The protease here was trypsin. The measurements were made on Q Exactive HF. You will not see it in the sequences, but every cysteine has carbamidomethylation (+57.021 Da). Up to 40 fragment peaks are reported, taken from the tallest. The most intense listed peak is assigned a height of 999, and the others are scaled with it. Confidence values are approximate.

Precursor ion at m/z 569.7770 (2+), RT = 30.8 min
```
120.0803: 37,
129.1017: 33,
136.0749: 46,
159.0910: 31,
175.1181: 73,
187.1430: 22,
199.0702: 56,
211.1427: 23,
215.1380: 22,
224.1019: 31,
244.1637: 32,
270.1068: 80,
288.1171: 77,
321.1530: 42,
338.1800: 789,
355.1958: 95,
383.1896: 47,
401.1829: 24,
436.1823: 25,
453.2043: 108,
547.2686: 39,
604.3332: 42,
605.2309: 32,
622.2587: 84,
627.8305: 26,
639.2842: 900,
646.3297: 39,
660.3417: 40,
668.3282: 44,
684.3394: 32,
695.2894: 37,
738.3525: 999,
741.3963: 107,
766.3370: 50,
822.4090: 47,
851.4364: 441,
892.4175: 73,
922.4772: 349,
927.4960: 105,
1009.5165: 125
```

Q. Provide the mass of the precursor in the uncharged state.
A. Using (m/z − 1.00728) × 2, the mass is 1137.539 Da.

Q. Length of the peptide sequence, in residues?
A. It contains 9 residues.

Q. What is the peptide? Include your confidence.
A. ESALVWDYR
Match confidence: very high, 99%

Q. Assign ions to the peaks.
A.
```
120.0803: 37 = ?,
129.1017: 33 = ?,
136.0749: 46 = imm Y,
159.0910: 31 = imm W,
175.1181: 73 = y1,
187.1430: 22 = ?,
199.0702: 56 = b2-H2O,
211.1427: 23 = ?,
215.1380: 22 = ?,
224.1019: 31 = ?,
244.1637: 32 = ?,
270.1068: 80 = b3-H2O,
288.1171: 77 = b3,
321.1530: 42 = y2-NH3,
338.1800: 789 = y2,
355.1958: 95 = ?,
383.1896: 47 = b4-H2O,
401.1829: 24 = internal-VWD,
436.1823: 25 = y3-NH3,
453.2043: 108 = y3,
547.2686: 39 = ?,
604.3332: 42 = ?,
605.2309: 32 = ?,
622.2587: 84 = y4-NH3,
627.8305: 26 = ?,
639.2842: 900 = y4,
646.3297: 39 = ?,
660.3417: 40 = ?,
668.3282: 44 = ?,
684.3394: 32 = ?,
695.2894: 37 = ?,
738.3525: 999 = y5,
741.3963: 107 = ?,
766.3370: 50 = ?,
822.4090: 47 = ?,
851.4364: 441 = y6,
892.4175: 73 = ?,
922.4772: 349 = y7,
927.4960: 105 = ?,
1009.5165: 125 = ?
```

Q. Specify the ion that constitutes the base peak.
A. That's y5 at m/z 738.3525, in other words the last 5 residues (VWDYR), charge 1+.

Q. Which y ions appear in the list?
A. y1, y2, y3, y4, y5, y6 and y7.

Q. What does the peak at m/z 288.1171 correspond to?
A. The annotation at m/z 288.1171 is b3, which stands for the first 3 residues (ESA), charge 1+.